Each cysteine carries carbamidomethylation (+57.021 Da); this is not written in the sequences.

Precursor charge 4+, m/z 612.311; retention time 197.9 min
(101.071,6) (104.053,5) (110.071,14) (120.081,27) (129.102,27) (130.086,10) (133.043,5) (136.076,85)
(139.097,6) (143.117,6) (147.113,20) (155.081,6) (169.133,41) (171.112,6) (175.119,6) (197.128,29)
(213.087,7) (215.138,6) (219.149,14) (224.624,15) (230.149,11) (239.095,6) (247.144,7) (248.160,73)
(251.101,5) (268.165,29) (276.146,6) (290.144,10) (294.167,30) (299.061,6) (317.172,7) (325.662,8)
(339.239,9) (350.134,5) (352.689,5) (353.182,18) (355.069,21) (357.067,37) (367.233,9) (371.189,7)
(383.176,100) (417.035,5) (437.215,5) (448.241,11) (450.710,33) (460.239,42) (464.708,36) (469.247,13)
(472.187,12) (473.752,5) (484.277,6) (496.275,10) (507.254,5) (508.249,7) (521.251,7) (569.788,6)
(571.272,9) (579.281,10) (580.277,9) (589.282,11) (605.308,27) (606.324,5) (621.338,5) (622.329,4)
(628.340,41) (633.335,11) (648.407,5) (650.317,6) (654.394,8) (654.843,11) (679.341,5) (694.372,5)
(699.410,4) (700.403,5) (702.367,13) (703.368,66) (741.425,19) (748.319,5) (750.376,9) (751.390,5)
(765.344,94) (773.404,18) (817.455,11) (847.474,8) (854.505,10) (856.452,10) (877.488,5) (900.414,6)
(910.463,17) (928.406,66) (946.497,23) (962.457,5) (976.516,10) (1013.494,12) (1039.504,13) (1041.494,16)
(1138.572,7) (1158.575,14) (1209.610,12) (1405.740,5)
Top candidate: RHPGMADYIPVAVEHAIEPDTK
Confidence: secure
Next best: none found
Modifications: none; Molecular formula: C108H168N30O33S; Calculated mass: 2445.2111 Da; From protein: Nuclear pore membrane glycoprotein 210-like (NUP210L, Q5VU65); Measured neutral mass: 2445.215 Da
Ion assignments: [(147.113, "y(1)"), (248.160, "y(2)"), (460.239, "y(4)"), (589.282, "y(5)"), (702.367, "y(6)"), (773.404, "y(7)"), (910.463, "y(8)"), (1039.504, "y(9)"), (1138.572, "y(10)"), (569.788, "y(10)^2+"), (1209.610, "y(11)"), (605.308, "y(11)^2+"), (654.843, "y(12)^2+"), (1405.740, "y(13)"), (703.368, "y(13)^2+"), (469.247, "y(13)^3+"), (294.167, "b(2)"), (448.241, "b(4)"), (224.624, "b(4)^2+"), (579.281, "b(5)"), (290.144, "b(5)^2+"), (650.317, "b(6)"), (325.662, "b(6)^2+"), (765.344, "b(7)"), (383.176, "b(7)^2+"), (928.406, "b(8)"), (464.708, "b(8)^2+"), (1041.494, "b(9)"), (521.251, "b(9)^2+"), (129.102, "y(1)-18"), (130.086, "y(1)-17"), (230.149, "y(2)-18"), (571.272, "y(5)-18"), (751.390, "y(14)-17^2+"), (748.319, "b(7)-17"), (900.414, "a(8)"), (1013.494, "a(9)"), (143.117, "int(VA-28)"), (155.081, "int(PG)"), (169.133, "int(PV-28)"), (171.112, "int(VA)"), (197.128, "int(PV)"), (213.087, "int(PD)"), (268.165, "int(PVA)"), (350.134, "int(ADY)"), (367.233, "int(PVAV)"), (437.215, "int(AVEH)"), (472.187, "int(PGMAD)"), (496.275, "int(PVAVE)"), (633.335, "int(PVAVEH)"), (104.053, "imm(M)"), (110.071, "imm(H)"), (136.076, "imm(Y)")]

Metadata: Biological source: Homo sapiens. Sample conditions: material: ejaculated spermatozoa. The protein sample was treated with trypsin for digestion. Which fragmentation method? HCD.